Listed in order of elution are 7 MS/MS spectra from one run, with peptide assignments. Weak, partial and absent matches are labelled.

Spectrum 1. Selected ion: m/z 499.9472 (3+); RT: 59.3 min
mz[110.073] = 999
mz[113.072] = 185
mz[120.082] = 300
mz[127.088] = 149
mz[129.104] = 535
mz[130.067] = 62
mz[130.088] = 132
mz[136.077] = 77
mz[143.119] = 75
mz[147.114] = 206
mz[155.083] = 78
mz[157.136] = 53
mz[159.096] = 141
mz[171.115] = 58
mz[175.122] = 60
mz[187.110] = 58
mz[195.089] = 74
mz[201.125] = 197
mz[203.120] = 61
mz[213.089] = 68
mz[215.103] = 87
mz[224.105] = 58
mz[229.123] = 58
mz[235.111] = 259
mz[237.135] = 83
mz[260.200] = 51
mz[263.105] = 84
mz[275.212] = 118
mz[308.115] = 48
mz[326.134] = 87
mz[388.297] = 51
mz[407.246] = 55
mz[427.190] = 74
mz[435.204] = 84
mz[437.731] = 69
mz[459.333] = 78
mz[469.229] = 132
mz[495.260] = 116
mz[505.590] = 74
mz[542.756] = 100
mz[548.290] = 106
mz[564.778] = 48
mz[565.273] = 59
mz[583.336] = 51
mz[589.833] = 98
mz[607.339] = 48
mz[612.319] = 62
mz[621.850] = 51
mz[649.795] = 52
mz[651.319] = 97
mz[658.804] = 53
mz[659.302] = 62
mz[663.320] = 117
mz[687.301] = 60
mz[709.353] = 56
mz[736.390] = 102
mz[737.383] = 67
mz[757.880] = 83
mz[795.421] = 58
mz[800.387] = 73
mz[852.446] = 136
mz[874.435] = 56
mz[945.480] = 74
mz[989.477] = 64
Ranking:
1) GPTALLAHEIGFGSK, confident
Chemical formula: C68H108N18O20
Bond coverage: 7 of 14
Observed mass: 1496.820 Da
Residues whose order the peaks leave open: G1-P2, A4-L6, E9-I10, G11-S14
Marked peaks:
mz[110.073] = 999 (Imm-H)
mz[113.072] = 185 (unassigned)
mz[120.082] = 300 (Imm-F)
mz[127.088] = 149 (a2)
mz[129.104] = 535 (y1-H2O)
mz[130.067] = 62 (unassigned)
mz[130.088] = 132 (y1-NH3)
mz[136.077] = 77 (unassigned)
mz[143.119] = 75 (unassigned)
mz[147.114] = 206 (y1)
mz[155.083] = 78 (b2)
mz[157.136] = 53 (unassigned)
mz[159.096] = 141 (unassigned)
mz[171.115] = 58 (unassigned)
mz[175.122] = 60 (unassigned)
mz[187.110] = 58 (unassigned)
mz[195.089] = 74 (unassigned)
mz[201.125] = 197 (unassigned)
mz[203.120] = 61 (unassigned)
mz[213.089] = 68 (unassigned)
mz[215.103] = 87 (unassigned)
mz[224.105] = 58 (unassigned)
mz[229.123] = 58 (unassigned)
mz[235.111] = 259 (unassigned)
mz[237.135] = 83 (unassigned)
mz[260.200] = 51 (unassigned)
mz[263.105] = 84 (unassigned)
mz[275.212] = 118 (unassigned)
mz[308.115] = 48 (unassigned)
mz[326.134] = 87 (unassigned)
mz[388.297] = 51 (unassigned)
mz[407.246] = 55 (unassigned)
mz[427.190] = 74 (unassigned)
mz[435.204] = 84 (unassigned)
mz[437.731] = 69 (y8^2)
mz[459.333] = 78 (unassigned)
mz[469.229] = 132 (unassigned)
mz[495.260] = 116 (y5)
mz[505.590] = 74 (unassigned)
mz[542.756] = 100 (unassigned)
mz[548.290] = 106 (unassigned)
mz[564.778] = 48 (unassigned)
mz[565.273] = 59 (unassigned)
mz[583.336] = 51 (unassigned)
mz[589.833] = 98 (unassigned)
mz[607.339] = 48 (unassigned)
mz[612.319] = 62 (unassigned)
mz[621.850] = 51 (y12^2)
mz[649.795] = 52 (unassigned)
mz[651.319] = 97 (unassigned)
mz[658.804] = 53 (unassigned)
mz[659.302] = 62 (unassigned)
mz[663.320] = 117 (unassigned)
mz[687.301] = 60 (unassigned)
mz[709.353] = 56 (unassigned)
mz[736.390] = 102 (unassigned)
mz[737.383] = 67 (y7)
mz[757.880] = 83 (unassigned)
mz[795.421] = 58 (unassigned)
mz[800.387] = 73 (unassigned)
mz[852.446] = 136 (unassigned)
mz[874.435] = 56 (y8)
mz[945.480] = 74 (y9)
mz[989.477] = 64 (unassigned)

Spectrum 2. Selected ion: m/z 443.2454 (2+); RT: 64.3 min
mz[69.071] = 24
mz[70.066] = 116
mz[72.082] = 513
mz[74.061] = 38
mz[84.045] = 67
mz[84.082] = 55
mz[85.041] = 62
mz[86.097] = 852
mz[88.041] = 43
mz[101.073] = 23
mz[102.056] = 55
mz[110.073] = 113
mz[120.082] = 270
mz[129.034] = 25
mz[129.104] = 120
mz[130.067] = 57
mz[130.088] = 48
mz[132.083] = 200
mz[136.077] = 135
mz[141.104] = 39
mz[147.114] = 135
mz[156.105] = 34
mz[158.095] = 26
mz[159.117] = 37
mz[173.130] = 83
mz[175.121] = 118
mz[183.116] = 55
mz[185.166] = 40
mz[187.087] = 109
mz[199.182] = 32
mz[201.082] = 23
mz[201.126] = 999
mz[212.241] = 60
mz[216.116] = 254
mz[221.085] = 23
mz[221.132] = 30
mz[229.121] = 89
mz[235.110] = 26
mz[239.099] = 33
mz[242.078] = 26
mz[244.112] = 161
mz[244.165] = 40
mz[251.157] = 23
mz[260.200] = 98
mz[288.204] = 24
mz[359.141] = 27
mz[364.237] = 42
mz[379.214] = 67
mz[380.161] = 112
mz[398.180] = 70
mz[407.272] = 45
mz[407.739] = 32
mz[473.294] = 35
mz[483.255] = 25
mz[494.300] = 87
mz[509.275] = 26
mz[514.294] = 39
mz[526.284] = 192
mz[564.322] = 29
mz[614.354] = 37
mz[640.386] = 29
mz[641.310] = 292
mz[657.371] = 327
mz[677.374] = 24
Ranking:
1) DIYSFIK, possible
2) DIYSFLK, possible
Mass alone cannot separate the I and L versions.
Observed mass: 884.476 Da
Marked peaks (top candidate):
mz[69.071] = 24 (unassigned)
mz[70.066] = 116 (unassigned)
mz[72.082] = 513 (unassigned)
mz[74.061] = 38 (unassigned)
mz[84.045] = 67 (unassigned)
mz[84.082] = 55 (Imm-K-NH3)
mz[85.041] = 62 (unassigned)
mz[86.097] = 852 (Imm-L/I)
mz[88.041] = 43 (a1)
mz[101.073] = 23 (unassigned)
mz[102.056] = 55 (unassigned)
mz[110.073] = 113 (unassigned)
mz[120.082] = 270 (Imm-F)
mz[129.034] = 25 (unassigned)
mz[129.104] = 120 (y1-H2O)
mz[130.067] = 57 (unassigned)
mz[130.088] = 48 (y1-NH3)
mz[132.083] = 200 (unassigned)
mz[136.077] = 135 (Imm-Y)
mz[141.104] = 39 (unassigned)
mz[147.114] = 135 (y1)
mz[156.105] = 34 (unassigned)
mz[158.095] = 26 (unassigned)
mz[159.117] = 37 (unassigned)
mz[173.130] = 83 (unassigned)
mz[175.121] = 118 (unassigned)
mz[183.116] = 55 (unassigned)
mz[185.166] = 40 (unassigned)
mz[187.087] = 109 (unassigned)
mz[199.182] = 32 (unassigned)
mz[201.082] = 23 (unassigned)
mz[201.126] = 999 (a2)
mz[212.241] = 60 (unassigned)
mz[216.116] = 254 (unassigned)
mz[221.085] = 23 (unassigned)
mz[221.132] = 30 (unassigned)
mz[229.121] = 89 (b2)
mz[235.110] = 26 (internal SF)
mz[239.099] = 33 (unassigned)
mz[242.078] = 26 (unassigned)
mz[244.112] = 161 (unassigned)
mz[244.165] = 40 (unassigned)
mz[251.157] = 23 (unassigned)
mz[260.200] = 98 (y2)
mz[288.204] = 24 (unassigned)
mz[359.141] = 27 (unassigned)
mz[364.237] = 42 (unassigned)
mz[379.214] = 67 (unassigned)
mz[380.161] = 112 (unassigned)
mz[398.180] = 70 (unassigned)
mz[407.272] = 45 (y3)
mz[407.739] = 32 (unassigned)
mz[473.294] = 35 (unassigned)
mz[483.255] = 25 (unassigned)
mz[494.300] = 87 (y4)
mz[509.275] = 26 (unassigned)
mz[514.294] = 39 (unassigned)
mz[526.284] = 192 (unassigned)
mz[564.322] = 29 (unassigned)
mz[614.354] = 37 (unassigned)
mz[640.386] = 29 (unassigned)
mz[641.310] = 292 (unassigned)
mz[657.371] = 327 (y5)
mz[677.374] = 24 (unassigned)

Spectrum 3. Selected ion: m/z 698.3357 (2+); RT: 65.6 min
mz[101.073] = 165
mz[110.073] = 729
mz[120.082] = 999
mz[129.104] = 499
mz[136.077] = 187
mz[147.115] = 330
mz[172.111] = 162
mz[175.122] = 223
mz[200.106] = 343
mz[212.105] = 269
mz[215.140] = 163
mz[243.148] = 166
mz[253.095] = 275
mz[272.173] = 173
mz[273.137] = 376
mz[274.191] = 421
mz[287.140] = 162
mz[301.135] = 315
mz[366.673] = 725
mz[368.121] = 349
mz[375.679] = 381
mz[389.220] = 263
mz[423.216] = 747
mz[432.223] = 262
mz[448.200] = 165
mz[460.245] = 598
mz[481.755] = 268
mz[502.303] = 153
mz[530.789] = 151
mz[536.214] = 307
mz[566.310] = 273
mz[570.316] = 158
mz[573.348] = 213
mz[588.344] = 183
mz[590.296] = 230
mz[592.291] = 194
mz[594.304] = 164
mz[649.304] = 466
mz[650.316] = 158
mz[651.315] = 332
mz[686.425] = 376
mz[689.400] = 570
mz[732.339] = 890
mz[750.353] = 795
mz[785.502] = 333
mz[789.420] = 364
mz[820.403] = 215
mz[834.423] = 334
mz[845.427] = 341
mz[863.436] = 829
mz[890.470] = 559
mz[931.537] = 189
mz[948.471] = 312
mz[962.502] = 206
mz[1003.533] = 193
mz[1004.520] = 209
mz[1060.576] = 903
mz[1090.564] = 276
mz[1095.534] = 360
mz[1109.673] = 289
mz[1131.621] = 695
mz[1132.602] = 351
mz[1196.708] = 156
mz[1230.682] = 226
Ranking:
1) NWFQMVSAQER, likely
Observed mass: 1394.657 Da
Marked peaks:
mz[101.073] = 165 (Imm-Q)
mz[110.073] = 729 (unassigned)
mz[120.082] = 999 (Imm-F)
mz[129.104] = 499 (unassigned)
mz[136.077] = 187 (unassigned)
mz[147.115] = 330 (unassigned)
mz[172.111] = 162 (unassigned)
mz[175.122] = 223 (y1)
mz[200.106] = 343 (unassigned)
mz[212.105] = 269 (unassigned)
mz[215.140] = 163 (unassigned)
mz[243.148] = 166 (unassigned)
mz[253.095] = 275 (unassigned)
mz[272.173] = 173 (unassigned)
mz[273.137] = 376 (a2)
mz[274.191] = 421 (unassigned)
mz[287.140] = 162 (y2-NH3)
mz[301.135] = 315 (b2)
mz[366.673] = 725 (unassigned)
mz[368.121] = 349 (unassigned)
mz[375.679] = 381 (unassigned)
mz[389.220] = 263 (unassigned)
mz[423.216] = 747 (unassigned)
mz[432.223] = 262 (y3)
mz[448.200] = 165 (b3)
mz[460.245] = 598 (unassigned)
mz[481.755] = 268 (unassigned)
mz[502.303] = 153 (unassigned)
mz[530.789] = 151 (unassigned)
mz[536.214] = 307 (unassigned)
mz[566.310] = 273 (unassigned)
mz[570.316] = 158 (unassigned)
mz[573.348] = 213 (unassigned)
mz[588.344] = 183 (unassigned)
mz[590.296] = 230 (y5)
mz[592.291] = 194 (unassigned)
mz[594.304] = 164 (unassigned)
mz[649.304] = 466 (unassigned)
mz[650.316] = 158 (unassigned)
mz[651.315] = 332 (unassigned)
mz[686.425] = 376 (unassigned)
mz[689.400] = 570 (unassigned)
mz[732.339] = 890 (unassigned)
mz[750.353] = 795 (unassigned)
mz[785.502] = 333 (unassigned)
mz[789.420] = 364 (unassigned)
mz[820.403] = 215 (y7)
mz[834.423] = 334 (unassigned)
mz[845.427] = 341 (unassigned)
mz[863.436] = 829 (unassigned)
mz[890.470] = 559 (unassigned)
mz[931.537] = 189 (unassigned)
mz[948.471] = 312 (y8)
mz[962.502] = 206 (unassigned)
mz[1003.533] = 193 (unassigned)
mz[1004.520] = 209 (unassigned)
mz[1060.576] = 903 (unassigned)
mz[1090.564] = 276 (unassigned)
mz[1095.534] = 360 (y9)
mz[1109.673] = 289 (unassigned)
mz[1131.621] = 695 (unassigned)
mz[1132.602] = 351 (unassigned)
mz[1196.708] = 156 (unassigned)
mz[1230.682] = 226 (unassigned)

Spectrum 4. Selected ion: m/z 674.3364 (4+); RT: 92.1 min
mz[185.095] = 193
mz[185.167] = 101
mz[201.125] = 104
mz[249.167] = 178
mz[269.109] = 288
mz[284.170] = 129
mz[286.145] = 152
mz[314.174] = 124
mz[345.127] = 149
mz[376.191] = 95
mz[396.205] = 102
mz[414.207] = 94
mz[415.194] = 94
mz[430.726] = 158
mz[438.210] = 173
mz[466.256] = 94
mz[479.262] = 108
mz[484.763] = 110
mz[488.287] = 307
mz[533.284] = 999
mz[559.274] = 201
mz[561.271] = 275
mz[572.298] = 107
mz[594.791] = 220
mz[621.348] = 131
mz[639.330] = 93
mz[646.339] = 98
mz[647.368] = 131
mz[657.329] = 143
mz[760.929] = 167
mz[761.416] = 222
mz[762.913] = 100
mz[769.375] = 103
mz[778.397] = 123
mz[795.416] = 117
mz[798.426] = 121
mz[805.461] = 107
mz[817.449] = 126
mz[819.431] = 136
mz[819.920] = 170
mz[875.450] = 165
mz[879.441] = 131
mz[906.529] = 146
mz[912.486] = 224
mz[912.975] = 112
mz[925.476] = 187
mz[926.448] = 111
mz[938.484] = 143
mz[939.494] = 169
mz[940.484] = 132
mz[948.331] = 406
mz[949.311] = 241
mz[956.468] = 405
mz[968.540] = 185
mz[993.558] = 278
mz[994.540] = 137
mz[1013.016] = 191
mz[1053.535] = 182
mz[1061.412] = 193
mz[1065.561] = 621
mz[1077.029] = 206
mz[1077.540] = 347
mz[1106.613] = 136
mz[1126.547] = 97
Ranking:
1) MHDYDGNN(+0.98)LLDGLELSTAITHVHK, possible
2) MHDYDGN(+0.98)NLLDGLELSTAITHVHK, unlikely
Positional isomers that this scan does not fully resolve.
Observed mass: 2693.316 Da
Marked peaks (top candidate):
mz[185.095] = 193 (unassigned)
mz[185.167] = 101 (unassigned)
mz[201.125] = 104 (unassigned)
mz[249.167] = 178 (unassigned)
mz[269.109] = 288 (b2)
mz[284.170] = 129 (y2)
mz[286.145] = 152 (unassigned)
mz[314.174] = 124 (unassigned)
mz[345.127] = 149 (unassigned)
mz[376.191] = 95 (unassigned)
mz[396.205] = 102 (unassigned)
mz[414.207] = 94 (unassigned)
mz[415.194] = 94 (unassigned)
mz[430.726] = 158 (unassigned)
mz[438.210] = 173 (unassigned)
mz[466.256] = 94 (unassigned)
mz[479.262] = 108 (unassigned)
mz[484.763] = 110 (unassigned)
mz[488.287] = 307 (unassigned)
mz[533.284] = 999 (unassigned)
mz[559.274] = 201 (unassigned)
mz[561.271] = 275 (unassigned)
mz[572.298] = 107 (unassigned)
mz[594.791] = 220 (unassigned)
mz[621.348] = 131 (y5)
mz[639.330] = 93 (unassigned)
mz[646.339] = 98 (unassigned)
mz[647.368] = 131 (unassigned)
mz[657.329] = 143 (unassigned)
mz[760.929] = 167 (unassigned)
mz[761.416] = 222 (unassigned)
mz[762.913] = 100 (unassigned)
mz[769.375] = 103 (unassigned)
mz[778.397] = 123 (unassigned)
mz[795.416] = 117 (unassigned)
mz[798.426] = 121 (unassigned)
mz[805.461] = 107 (y7)
mz[817.449] = 126 (y15^2)
mz[819.431] = 136 (unassigned)
mz[819.920] = 170 (unassigned)
mz[875.450] = 165 (unassigned)
mz[879.441] = 131 (unassigned)
mz[906.529] = 146 (y8)
mz[912.486] = 224 (unassigned)
mz[912.975] = 112 (unassigned)
mz[925.476] = 187 (unassigned)
mz[926.448] = 111 (unassigned)
mz[938.484] = 143 (unassigned)
mz[939.494] = 169 (unassigned)
mz[940.484] = 132 (unassigned)
mz[948.331] = 406 (b8)
mz[949.311] = 241 (unassigned)
mz[956.468] = 405 (unassigned)
mz[968.540] = 185 (unassigned)
mz[993.558] = 278 (y9)
mz[994.540] = 137 (unassigned)
mz[1013.016] = 191 (unassigned)
mz[1053.535] = 182 (unassigned)
mz[1061.412] = 193 (b9)
mz[1065.561] = 621 (y20-H2O^2)
mz[1077.029] = 206 (unassigned)
mz[1077.540] = 347 (unassigned)
mz[1106.613] = 136 (y10)
mz[1126.547] = 97 (unassigned)

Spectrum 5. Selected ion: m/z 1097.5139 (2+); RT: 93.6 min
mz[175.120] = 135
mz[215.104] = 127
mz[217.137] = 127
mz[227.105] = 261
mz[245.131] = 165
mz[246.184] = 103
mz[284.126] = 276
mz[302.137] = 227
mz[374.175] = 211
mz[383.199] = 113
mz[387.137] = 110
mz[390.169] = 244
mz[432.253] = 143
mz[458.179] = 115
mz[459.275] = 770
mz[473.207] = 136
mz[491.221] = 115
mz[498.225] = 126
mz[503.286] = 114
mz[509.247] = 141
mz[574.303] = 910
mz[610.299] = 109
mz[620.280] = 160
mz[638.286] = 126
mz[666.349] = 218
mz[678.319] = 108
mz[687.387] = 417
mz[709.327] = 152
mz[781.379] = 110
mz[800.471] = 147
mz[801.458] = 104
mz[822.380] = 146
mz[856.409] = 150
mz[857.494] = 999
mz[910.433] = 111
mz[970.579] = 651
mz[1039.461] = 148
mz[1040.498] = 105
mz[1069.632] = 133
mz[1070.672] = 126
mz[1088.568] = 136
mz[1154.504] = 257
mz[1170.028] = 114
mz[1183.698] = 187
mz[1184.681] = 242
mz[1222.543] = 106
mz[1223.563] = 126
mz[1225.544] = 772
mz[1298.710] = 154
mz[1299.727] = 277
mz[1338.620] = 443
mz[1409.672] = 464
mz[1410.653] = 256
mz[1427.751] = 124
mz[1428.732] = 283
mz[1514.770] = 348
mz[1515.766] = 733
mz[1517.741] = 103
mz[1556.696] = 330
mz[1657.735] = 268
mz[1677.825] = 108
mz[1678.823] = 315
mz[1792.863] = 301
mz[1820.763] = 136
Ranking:
1) FPEYTFAIADEEDYAGEVK, confident
Chemical formula: C101H140N20O35
Bond coverage: 15 of 18
Observed mass: 2193.013 Da
Residues whose order the peaks leave open: F1-P2, G16-E17, V18-K19
Marked peaks:
mz[175.120] = 135 (unassigned)
mz[215.104] = 127 (unassigned)
mz[217.137] = 127 (a2)
mz[227.105] = 261 (unassigned)
mz[245.131] = 165 (b2)
mz[246.184] = 103 (y2)
mz[284.126] = 276 (unassigned)
mz[302.137] = 227 (unassigned)
mz[374.175] = 211 (b3)
mz[383.199] = 113 (unassigned)
mz[387.137] = 110 (unassigned)
mz[390.169] = 244 (internal PEY)
mz[432.253] = 143 (y4)
mz[458.179] = 115 (unassigned)
mz[459.275] = 770 (unassigned)
mz[473.207] = 136 (unassigned)
mz[491.221] = 115 (internal PEYT)
mz[498.225] = 126 (unassigned)
mz[503.286] = 114 (y5)
mz[509.247] = 141 (unassigned)
mz[574.303] = 910 (unassigned)
mz[610.299] = 109 (unassigned)
mz[620.280] = 160 (b5-H2O)
mz[638.286] = 126 (b5)
mz[666.349] = 218 (y6)
mz[678.319] = 108 (unassigned)
mz[687.387] = 417 (unassigned)
mz[709.327] = 152 (internal PEYTFA)
mz[781.379] = 110 (y7)
mz[800.471] = 147 (unassigned)
mz[801.458] = 104 (unassigned)
mz[822.380] = 146 (unassigned)
mz[856.409] = 150 (b7)
mz[857.494] = 999 (unassigned)
mz[910.433] = 111 (y8)
mz[970.579] = 651 (unassigned)
mz[1039.461] = 148 (y9)
mz[1040.498] = 105 (b9)
mz[1069.632] = 133 (unassigned)
mz[1070.672] = 126 (unassigned)
mz[1088.568] = 136 (unassigned)
mz[1154.504] = 257 (y10)
mz[1170.028] = 114 (unassigned)
mz[1183.698] = 187 (unassigned)
mz[1184.681] = 242 (unassigned)
mz[1222.543] = 106 (unassigned)
mz[1223.563] = 126 (unassigned)
mz[1225.544] = 772 (y11)
mz[1298.710] = 154 (unassigned)
mz[1299.727] = 277 (unassigned)
mz[1338.620] = 443 (y12)
mz[1409.672] = 464 (y13)
mz[1410.653] = 256 (unassigned)
mz[1427.751] = 124 (unassigned)
mz[1428.732] = 283 (unassigned)
mz[1514.770] = 348 (unassigned)
mz[1515.766] = 733 (unassigned)
mz[1517.741] = 103 (unassigned)
mz[1556.696] = 330 (y14)
mz[1657.735] = 268 (y15)
mz[1677.825] = 108 (unassigned)
mz[1678.823] = 315 (unassigned)
mz[1792.863] = 301 (unassigned)
mz[1820.763] = 136 (unassigned)

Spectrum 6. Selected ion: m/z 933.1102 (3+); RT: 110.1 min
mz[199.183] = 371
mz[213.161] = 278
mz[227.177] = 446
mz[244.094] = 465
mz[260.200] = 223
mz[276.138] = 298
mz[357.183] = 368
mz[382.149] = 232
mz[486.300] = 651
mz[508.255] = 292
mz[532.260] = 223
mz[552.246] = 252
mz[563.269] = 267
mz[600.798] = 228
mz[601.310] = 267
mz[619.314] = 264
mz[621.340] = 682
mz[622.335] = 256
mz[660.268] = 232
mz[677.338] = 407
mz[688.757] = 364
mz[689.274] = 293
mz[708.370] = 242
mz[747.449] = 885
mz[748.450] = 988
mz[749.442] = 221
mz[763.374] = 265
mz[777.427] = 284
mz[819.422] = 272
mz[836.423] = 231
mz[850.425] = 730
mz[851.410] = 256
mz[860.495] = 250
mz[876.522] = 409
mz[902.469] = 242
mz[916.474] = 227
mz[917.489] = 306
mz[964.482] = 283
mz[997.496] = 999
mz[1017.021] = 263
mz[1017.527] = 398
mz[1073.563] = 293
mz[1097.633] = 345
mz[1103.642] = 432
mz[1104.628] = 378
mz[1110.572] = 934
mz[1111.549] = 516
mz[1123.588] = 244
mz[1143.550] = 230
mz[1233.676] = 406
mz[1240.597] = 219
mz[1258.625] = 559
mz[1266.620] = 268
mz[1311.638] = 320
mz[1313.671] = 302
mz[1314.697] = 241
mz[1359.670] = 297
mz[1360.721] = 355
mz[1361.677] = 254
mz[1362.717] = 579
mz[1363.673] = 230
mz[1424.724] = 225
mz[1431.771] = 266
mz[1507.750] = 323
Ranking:
1) VLPDDSHMDTYEQGVLFSSLC(+57.02)LDR, probable
Chemical formula: C120H185N31O42S2
Bond coverage: 6 of 23
Observed mass: 2796.309 Da
Residues whose order the peaks leave open: V1-L2, P3-V15, S19-L20, C21-R24
Marked peaks:
mz[199.183] = 371 (unassigned)
mz[213.161] = 278 (b2)
mz[227.177] = 446 (unassigned)
mz[244.094] = 465 (unassigned)
mz[260.200] = 223 (unassigned)
mz[276.138] = 298 (unassigned)
mz[357.183] = 368 (unassigned)
mz[382.149] = 232 (unassigned)
mz[486.300] = 651 (unassigned)
mz[508.255] = 292 (unassigned)
mz[532.260] = 223 (unassigned)
mz[552.246] = 252 (unassigned)
mz[563.269] = 267 (y4)
mz[600.798] = 228 (unassigned)
mz[601.310] = 267 (unassigned)
mz[619.314] = 264 (unassigned)
mz[621.340] = 682 (unassigned)
mz[622.335] = 256 (unassigned)
mz[660.268] = 232 (unassigned)
mz[677.338] = 407 (unassigned)
mz[688.757] = 364 (unassigned)
mz[689.274] = 293 (unassigned)
mz[708.370] = 242 (unassigned)
mz[747.449] = 885 (unassigned)
mz[748.450] = 988 (unassigned)
mz[749.442] = 221 (unassigned)
mz[763.374] = 265 (y6)
mz[777.427] = 284 (unassigned)
mz[819.422] = 272 (unassigned)
mz[836.423] = 231 (unassigned)
mz[850.425] = 730 (y7)
mz[851.410] = 256 (unassigned)
mz[860.495] = 250 (unassigned)
mz[876.522] = 409 (unassigned)
mz[902.469] = 242 (unassigned)
mz[916.474] = 227 (unassigned)
mz[917.489] = 306 (unassigned)
mz[964.482] = 283 (unassigned)
mz[997.496] = 999 (y8)
mz[1017.021] = 263 (unassigned)
mz[1017.527] = 398 (unassigned)
mz[1073.563] = 293 (unassigned)
mz[1097.633] = 345 (unassigned)
mz[1103.642] = 432 (unassigned)
mz[1104.628] = 378 (unassigned)
mz[1110.572] = 934 (y9)
mz[1111.549] = 516 (unassigned)
mz[1123.588] = 244 (unassigned)
mz[1143.550] = 230 (unassigned)
mz[1233.676] = 406 (unassigned)
mz[1240.597] = 219 (unassigned)
mz[1258.625] = 559 (unassigned)
mz[1266.620] = 268 (unassigned)
mz[1311.638] = 320 (unassigned)
mz[1313.671] = 302 (unassigned)
mz[1314.697] = 241 (unassigned)
mz[1359.670] = 297 (unassigned)
mz[1360.721] = 355 (unassigned)
mz[1361.677] = 254 (unassigned)
mz[1362.717] = 579 (unassigned)
mz[1363.673] = 230 (unassigned)
mz[1424.724] = 225 (unassigned)
mz[1431.771] = 266 (unassigned)
mz[1507.750] = 323 (unassigned)

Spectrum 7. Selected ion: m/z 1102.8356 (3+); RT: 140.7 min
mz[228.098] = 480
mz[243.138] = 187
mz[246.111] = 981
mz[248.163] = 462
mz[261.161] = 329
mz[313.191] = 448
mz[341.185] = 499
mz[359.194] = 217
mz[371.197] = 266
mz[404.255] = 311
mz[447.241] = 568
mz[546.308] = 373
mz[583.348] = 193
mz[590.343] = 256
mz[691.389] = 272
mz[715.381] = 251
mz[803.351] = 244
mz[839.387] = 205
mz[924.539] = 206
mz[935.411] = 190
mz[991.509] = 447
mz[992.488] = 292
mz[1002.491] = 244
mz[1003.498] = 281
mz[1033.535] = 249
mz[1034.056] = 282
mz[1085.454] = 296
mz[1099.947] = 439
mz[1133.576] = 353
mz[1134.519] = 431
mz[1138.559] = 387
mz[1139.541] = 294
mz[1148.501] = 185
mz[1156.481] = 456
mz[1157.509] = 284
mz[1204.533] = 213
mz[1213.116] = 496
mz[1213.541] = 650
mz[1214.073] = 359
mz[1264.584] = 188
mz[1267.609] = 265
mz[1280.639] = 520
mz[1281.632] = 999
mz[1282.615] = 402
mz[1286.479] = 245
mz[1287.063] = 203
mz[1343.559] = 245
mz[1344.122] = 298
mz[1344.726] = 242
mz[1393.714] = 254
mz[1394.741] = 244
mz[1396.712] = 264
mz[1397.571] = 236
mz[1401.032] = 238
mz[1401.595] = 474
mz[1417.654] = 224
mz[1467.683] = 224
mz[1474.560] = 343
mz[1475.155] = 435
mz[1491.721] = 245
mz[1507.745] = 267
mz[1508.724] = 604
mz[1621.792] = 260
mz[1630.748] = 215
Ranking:
1) SGTIFDNFLITNDEAYAEEFGNETWGVTK with a calcium ion in place of two protons (+37.947 Da); the site is not settled, possible
Observed mass: 3305.485 Da
Marked peaks:
mz[228.098] = 480 (b3-H2O)
mz[243.138] = 187 (unassigned)
mz[246.111] = 981 (b3)
mz[248.163] = 462 (y2)
mz[261.161] = 329 (unassigned)
mz[313.191] = 448 (unassigned)
mz[341.185] = 499 (b4-H2O)
mz[359.194] = 217 (b4)
mz[371.197] = 266 (unassigned)
mz[404.255] = 311 (y4)
mz[447.241] = 568 (unassigned)
mz[546.308] = 373 (unassigned)
mz[583.348] = 193 (unassigned)
mz[590.343] = 256 (y5)
mz[691.389] = 272 (y6)
mz[715.381] = 251 (unassigned)
mz[803.351] = 244 (unassigned)
mz[839.387] = 205 (unassigned)
mz[924.539] = 206 (unassigned)
mz[935.411] = 190 (unassigned)
mz[991.509] = 447 (y9)
mz[992.488] = 292 (unassigned)
mz[1002.491] = 244 (unassigned)
mz[1003.498] = 281 (unassigned)
mz[1033.535] = 249 (unassigned)
mz[1034.056] = 282 (unassigned)
mz[1085.454] = 296 (unassigned)
mz[1099.947] = 439 (y19^2)
mz[1133.576] = 353 (unassigned)
mz[1134.519] = 431 (unassigned)
mz[1138.559] = 387 (y10)
mz[1139.541] = 294 (unassigned)
mz[1148.501] = 185 (unassigned)
mz[1156.481] = 456 (y20^2)
mz[1157.509] = 284 (unassigned)
mz[1204.533] = 213 (y21-NH3^2)
mz[1213.116] = 496 (unassigned)
mz[1213.541] = 650 (unassigned)
mz[1214.073] = 359 (unassigned)
mz[1264.584] = 188 (unassigned)
mz[1267.609] = 265 (y11)
mz[1280.639] = 520 (unassigned)
mz[1281.632] = 999 (unassigned)
mz[1282.615] = 402 (unassigned)
mz[1286.479] = 245 (unassigned)
mz[1287.063] = 203 (unassigned)
mz[1343.559] = 245 (y23^2)
mz[1344.122] = 298 (unassigned)
mz[1344.726] = 242 (unassigned)
mz[1393.714] = 254 (unassigned)
mz[1394.741] = 244 (unassigned)
mz[1396.712] = 264 (unassigned)
mz[1397.571] = 236 (unassigned)
mz[1401.032] = 238 (unassigned)
mz[1401.595] = 474 (unassigned)
mz[1417.654] = 224 (unassigned)
mz[1467.683] = 224 (y13)
mz[1474.560] = 343 (unassigned)
mz[1475.155] = 435 (unassigned)
mz[1491.721] = 245 (unassigned)
mz[1507.745] = 267 (unassigned)
mz[1508.724] = 604 (unassigned)
mz[1621.792] = 260 (unassigned)
mz[1630.748] = 215 (y14)

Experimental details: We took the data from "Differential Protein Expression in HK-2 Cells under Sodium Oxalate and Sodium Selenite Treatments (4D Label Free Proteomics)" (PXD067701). Species of origin: Homo sapiens. Sample details: strain: HK-2; material: cells. The digesting enzyme was trypsin. Fragmentation: HCD; instrument: Q Exactive.